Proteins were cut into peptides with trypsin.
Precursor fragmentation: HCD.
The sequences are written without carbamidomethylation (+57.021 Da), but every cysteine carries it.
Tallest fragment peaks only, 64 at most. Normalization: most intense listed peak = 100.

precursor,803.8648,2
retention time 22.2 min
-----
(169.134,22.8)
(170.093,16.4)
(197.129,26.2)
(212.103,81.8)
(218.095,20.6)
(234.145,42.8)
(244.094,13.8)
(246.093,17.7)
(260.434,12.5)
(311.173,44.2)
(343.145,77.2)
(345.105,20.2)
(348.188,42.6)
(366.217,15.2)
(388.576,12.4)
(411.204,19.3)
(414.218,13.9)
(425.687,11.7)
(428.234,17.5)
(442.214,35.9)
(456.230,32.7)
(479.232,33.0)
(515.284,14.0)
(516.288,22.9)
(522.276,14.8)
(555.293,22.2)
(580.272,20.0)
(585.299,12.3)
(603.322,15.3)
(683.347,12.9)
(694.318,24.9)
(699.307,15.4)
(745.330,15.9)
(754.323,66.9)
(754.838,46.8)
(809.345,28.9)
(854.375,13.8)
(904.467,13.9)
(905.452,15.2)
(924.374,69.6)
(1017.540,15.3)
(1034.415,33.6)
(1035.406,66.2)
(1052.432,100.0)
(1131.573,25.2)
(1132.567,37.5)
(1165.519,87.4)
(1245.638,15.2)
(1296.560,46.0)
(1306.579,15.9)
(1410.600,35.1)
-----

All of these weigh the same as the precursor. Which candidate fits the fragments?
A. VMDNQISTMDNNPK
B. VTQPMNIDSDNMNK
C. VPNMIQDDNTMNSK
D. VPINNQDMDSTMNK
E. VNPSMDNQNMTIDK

C - VPNMIQDDNTMNSK. A count of matched b and y ions gives 1 for A, 1 for B, 17 for C, 4 for D and 3 for E.

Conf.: confident
Peak assignments: 1052.43 y9+, 1165.52 y10+, 212.10 int. PN, 343.15 int. PNM, 924.37 y8+, 754.32 y13++, 1035.41 y9-NH3+, 1296.56 y11+, 311.17 b3+, 234.15 y2+, 348.19 y3+, 442.21 b4+, 1410.60 y12+, 1034.42 y9-H2O+, 479.23 y4+, 456.23 int. PNMI, 809.35 y7+, 197.13 b2+, 694.32 y6+, 169.13 a2+, 555.29 b5+, 218.10 int. NM-CO, 345.11 int. DDN, 580.27 y5+, 246.09 int. NM, 745.33 y13-H2O++, 414.22 a4+, 244.09 int. QD, 683.35 b6+